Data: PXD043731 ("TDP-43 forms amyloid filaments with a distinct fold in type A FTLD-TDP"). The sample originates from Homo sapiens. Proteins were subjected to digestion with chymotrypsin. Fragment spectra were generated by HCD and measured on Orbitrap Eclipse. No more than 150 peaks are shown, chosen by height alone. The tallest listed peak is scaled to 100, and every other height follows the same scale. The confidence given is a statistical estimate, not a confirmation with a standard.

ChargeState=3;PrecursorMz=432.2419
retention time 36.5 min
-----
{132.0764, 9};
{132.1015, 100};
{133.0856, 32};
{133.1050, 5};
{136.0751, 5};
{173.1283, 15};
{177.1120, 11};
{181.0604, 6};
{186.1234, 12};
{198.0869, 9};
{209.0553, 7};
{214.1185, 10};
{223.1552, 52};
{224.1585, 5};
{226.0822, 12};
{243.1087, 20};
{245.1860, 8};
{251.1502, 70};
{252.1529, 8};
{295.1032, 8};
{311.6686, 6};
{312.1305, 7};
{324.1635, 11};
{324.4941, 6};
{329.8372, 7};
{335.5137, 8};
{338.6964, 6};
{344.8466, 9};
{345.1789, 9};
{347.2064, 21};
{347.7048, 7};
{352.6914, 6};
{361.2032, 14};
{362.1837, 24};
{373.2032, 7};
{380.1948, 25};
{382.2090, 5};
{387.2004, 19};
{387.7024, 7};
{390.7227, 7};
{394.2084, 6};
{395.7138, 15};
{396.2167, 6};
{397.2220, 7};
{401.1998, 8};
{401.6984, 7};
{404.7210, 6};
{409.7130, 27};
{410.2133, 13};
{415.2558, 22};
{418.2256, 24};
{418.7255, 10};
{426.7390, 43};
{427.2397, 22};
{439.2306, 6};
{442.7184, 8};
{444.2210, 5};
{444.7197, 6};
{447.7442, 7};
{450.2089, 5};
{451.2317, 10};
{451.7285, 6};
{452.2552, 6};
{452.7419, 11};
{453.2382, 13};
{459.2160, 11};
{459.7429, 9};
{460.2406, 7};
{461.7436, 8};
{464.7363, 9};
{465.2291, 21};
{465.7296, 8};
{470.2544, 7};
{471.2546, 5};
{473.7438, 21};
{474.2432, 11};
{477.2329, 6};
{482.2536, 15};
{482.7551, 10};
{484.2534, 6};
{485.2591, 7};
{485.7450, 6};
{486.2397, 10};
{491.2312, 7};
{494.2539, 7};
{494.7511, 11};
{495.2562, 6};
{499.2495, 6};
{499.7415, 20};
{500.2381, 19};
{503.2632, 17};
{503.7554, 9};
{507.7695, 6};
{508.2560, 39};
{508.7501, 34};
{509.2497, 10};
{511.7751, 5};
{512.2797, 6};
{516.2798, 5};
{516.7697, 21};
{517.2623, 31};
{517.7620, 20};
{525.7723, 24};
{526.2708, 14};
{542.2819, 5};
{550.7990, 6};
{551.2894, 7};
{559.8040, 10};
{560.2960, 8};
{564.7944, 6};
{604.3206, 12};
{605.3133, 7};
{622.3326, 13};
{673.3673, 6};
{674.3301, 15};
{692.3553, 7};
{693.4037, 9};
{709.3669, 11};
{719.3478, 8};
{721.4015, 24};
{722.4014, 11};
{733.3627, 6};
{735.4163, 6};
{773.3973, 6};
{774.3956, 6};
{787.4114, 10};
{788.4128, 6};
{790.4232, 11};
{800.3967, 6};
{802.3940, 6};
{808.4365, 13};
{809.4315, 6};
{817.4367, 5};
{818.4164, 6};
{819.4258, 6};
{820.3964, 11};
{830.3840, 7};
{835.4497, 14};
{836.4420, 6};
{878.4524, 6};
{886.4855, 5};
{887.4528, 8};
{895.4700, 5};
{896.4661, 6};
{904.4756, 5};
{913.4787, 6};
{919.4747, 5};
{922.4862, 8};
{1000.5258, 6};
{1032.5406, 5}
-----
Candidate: HLEKNVNQSLL (confident, 99%)
Modifications: none | Formula: C56H95N17O18 | Monoisotopic mass: 1293.7041 Da | Share of listed intensity explained: 38% | Backbone bonds with an ion: 8 of 10 | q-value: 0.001 | Observed mass: 1293.704 Da | Stretches of unproven order: H1-L2, K4-N5
Peak identities: y1+ 132.1015 | y2+ 245.1860 | b2+ 251.1502 | b3+ 380.1948 | b5+ 622.3326 | b5++ 311.6686 | b6+ 721.4015 | b6++ 361.2032 | b7+ 835.4497 | b7++ 418.2256 | b8++ 482.2536 | b9++ 525.7723 | b3-H2O+ 362.1837 | b5-H2O+ 604.3206 | b5-NH3+ 605.3133 | b6-NH3++ 352.6914 | b7-H2O+ 817.4367 | b7-NH3+ 818.4164 | b7-NH3++ 409.7130 | b8-NH3++ 473.7438 | b9-H2O++ 516.7697 | b9-NH3++ 517.2623 | a2+ 223.1552 | a6+ 693.4037 | internal-EKNV 471.2546 | y1+ isotope 133.1050 | a2+ isotope 224.1585 | b2+ isotope 252.1529 | b7-NH3++ isotope 410.2133 | b7++ isotope 418.7255 | b8-NH3++ isotope 474.2432 | b8++ isotope 482.7551 | b9-NH3++ isotope 517.7620 | b9++ isotope 526.2708 | b6+ isotope 722.4014 | b7-NH3+ isotope 819.4258